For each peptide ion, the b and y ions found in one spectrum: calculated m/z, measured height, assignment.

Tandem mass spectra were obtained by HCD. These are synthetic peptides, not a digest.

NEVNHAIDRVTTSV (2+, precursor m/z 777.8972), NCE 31
118.0863	1	y1
205.1183	3	y2
244.0928	16	b2
306.1660	1	y3
343.1612	8	b3
389.2087	1	y7 2+
407.2137	1	y4
457.2041	3	b4
506.2820	1	y5
525.2598	3	b9 2+
549.7988	7	y10 2+
574.7940	3	b10 2+
594.2631	7	b5
606.8202	7	y11 2+
625.3178	7	b11 2+
656.3544	8	y12 2+
662.3832	7	y6
665.3002	6	b6
675.8417	6	b12 2+
719.3577	5	b13 2+
720.8757	3	y13 2+
777.4101	11	y7
778.3842	100	b7
890.4942	11	y8
893.4112	3	b8
961.5313	19	y9
1049.5123	1	b9
1098.5902	10	y10
1148.5807	1	b10
1212.6332	11	y11
1249.6284	1	b11
1311.7015	3	y12

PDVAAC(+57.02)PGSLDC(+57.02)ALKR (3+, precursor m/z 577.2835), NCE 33
175.1190	18	y1
213.0870	89	b2
244.1712	3	y4 2+
303.2139	7	y2
312.1554	37	b3
324.1865	9	y5 2+
381.7000	4	y6 2+
383.1925	20	b4
416.2980	5	y3
438.2420	5	y7 2+
454.2296	17	b5
481.7580	6	y8 2+
487.3351	9	y4
510.2688	9	y9 2+
558.7952	100	y10 2+
614.2603	22	b6
638.8105	36	y11 2+
647.3657	27	y5
674.3290	12	y12 2+
709.8476	20	y13 2+
759.3818	13	y14 2+
762.3927	35	y6
768.3345	3	b8
816.8953	9	y15 2+
855.3665	2	b9
875.4767	14	y7
962.5088	13	y8
1019.5302	14	y9
1116.5830	56	y10
1276.6136	5	y11
1347.6508	1	y12

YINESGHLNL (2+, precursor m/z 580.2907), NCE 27
132.1019	2	y1
246.1448	4	y2
277.1547	31	b2
277.1583	31	y5 2+
359.2289	1	y3
391.1976	8	b3
401.1799	1	b7 2+
442.2170	3	y8 2+
457.7220	1	b8 2+
496.2878	3	y4
498.7591	3	y9 2+
514.7434	5	b9 2+
520.2402	3	b4
553.3093	6	y5
607.2722	1	b5
640.3413	19	y6
664.2937	1	b6
769.3839	12	y7
801.3526	3	b7
883.4268	100	y8
914.4366	4	b8
996.5109	8	y9
1028.4796	2	b9

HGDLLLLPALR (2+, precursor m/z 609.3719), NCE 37
175.1190	29	y1
195.0876	59	b2
288.2030	3	y2
310.1146	57	b3
359.2401	2	y3
423.1987	32	b4
456.2929	43	y4
536.2827	28	b5
569.3770	31	y5
649.3668	19	b6
682.4610	57	y6
762.4509	9	b7
795.5451	44	y7
908.6292	54	y8
930.5407	2	b9
1023.6561	43	y9
1080.6776	100	y10

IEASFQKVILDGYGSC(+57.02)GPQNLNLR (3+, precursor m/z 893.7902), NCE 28
175.1190	26	y1
243.1339	54	b2
288.2030	13	y2
314.1711	13	b3
402.2459	48	y3
427.7458	31	y7 2+
452.2504	6	b8 2+
456.2565	21	y8 2+
515.3300	32	y4
536.2719	28	y9 2+
579.7878	12	y10 2+
608.2986	11	y11 2+
629.3729	29	y5
651.3586	8	b12 2+
676.3301	16	b6
689.8303	20	y12 2+
718.3410	14	y13 2+
732.8903	6	b13 2+
757.4315	10	y6
832.3965	15	y15 2+
854.4843	61	y7
884.9324	21	b16 2+
903.4935	34	b8
911.5057	100	y8
1016.5775	38	b9
1071.5364	46	y9
1129.6616	19	b10
1140.0837	11	y20 2+
1158.5684	25	y10
1215.5898	61	y11
1219.1183	39	y22 2+
1244.6885	20	b11
1301.7100	10	b12
1435.6747	12	y13
1464.7733	13	b13

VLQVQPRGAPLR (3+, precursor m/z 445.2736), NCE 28
175.1190	2	y1
213.1598	6	b2
335.2114	1	y6 2+
341.2183	2	b3
383.7378	5	y7 2+
385.2558	1	y3
439.7640	1	b8 2+
447.7670	4	y8 2+
497.3012	25	y9 2+
513.3143	1	y5
561.3306	100	y10 2+
617.8726	32	y11 2+
878.5207	1	b8

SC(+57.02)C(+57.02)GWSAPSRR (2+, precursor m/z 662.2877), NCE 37
175.1190	100	y1
248.0699	76	b2
293.6746	6	y5 2+
337.1906	11	y6 2+
408.1006	17	b3
418.2521	3	y3
430.2303	18	y7 2+
458.7410	16	y8 2+
465.1221	19	b4
515.3049	22	y4
538.7563	33	y9 2+
586.3420	11	y5
618.7717	19	y10 2+
651.2014	6	b5
673.3740	27	y6
859.4533	6	y7
916.4748	8	y8
1076.5054	10	y9
1149.4564	15	b10

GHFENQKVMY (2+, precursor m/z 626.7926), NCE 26
182.0812	26	y1
195.0876	90	b2
313.1216	63	y2
342.1561	30	b3
412.1901	8	y3
421.2012	17	b7 2+
456.2182	13	y7 2+
470.7354	94	b8 2+
529.7524	12	y8 2+
536.2557	100	b9 2+
540.2850	9	y4
585.2416	9	b5
598.2819	11	y9 2+
713.3002	29	b6
782.3865	11	y6
841.3951	35	b7
911.4291	23	y7
940.4636	63	b8
1058.4976	55	y8
1071.5040	12	b9

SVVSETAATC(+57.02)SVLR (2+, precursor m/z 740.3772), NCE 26
175.1190	10	y1
187.1077	80	b2
286.1761	35	b3
288.2030	10	y2
373.2082	11	b4
387.2714	5	y3
474.3035	12	y4
489.7555	4	y9 2+
502.2508	6	b5
554.2768	2	y10 2+
597.7928	3	y11 2+
603.2985	8	b6
634.3341	30	y5
647.3270	14	y12 2+
674.3356	5	b7
735.3818	69	y6
745.3727	4	b8
806.4189	95	y7
846.4203	3	b9
877.4560	74	y8
978.5037	94	y9
1107.5463	33	y10
1194.5784	100	y11
1293.6467	24	y12

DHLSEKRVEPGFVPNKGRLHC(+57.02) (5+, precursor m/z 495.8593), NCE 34
127.0502	1	b2 2+
179.0485	53	y1
227.1082	1	b4 2+
253.0931	44	b2
316.1074	4	y2
321.6606	1	y5 2+
327.8398	16	y8 3+
360.8625	1	y9 3+
365.5245	2	b9 3+
366.1772	15	b3
385.7081	4	y6 2+
397.8754	3	b10 3+
416.8826	6	b11 3+
429.1915	1	y3
433.7276	1	b7 2+
442.7296	15	y7 2+
453.2092	2	b4
461.2434	2	y12 3+
465.9054	4	b12 3+
491.2560	100	y8 2+
498.9282	1	b13 3+
537.2805	1	y14 3+
540.7902	7	y9 2+
547.7831	6	b9 2+
582.2518	1	b5
596.3094	1	b10 2+
614.3244	2	y10 2+
624.8202	19	b11 2+
642.3140	9	y5
642.8351	1	y11 2+
691.3615	1	y12 2+
698.3544	19	b12 2+
747.8886	1	b13 2+
770.4090	6	y6
883.4676	2	y15 2+
884.4519	5	y7
981.5047	1	y8
1094.5588	1	b9

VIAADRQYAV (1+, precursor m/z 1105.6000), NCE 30
213.1598	11	b2
626.3621	46	b6
636.3464	100	y5
754.4206	9	b7
917.4839	11	b8
988.5211	15	b9
1006.5316	89	y9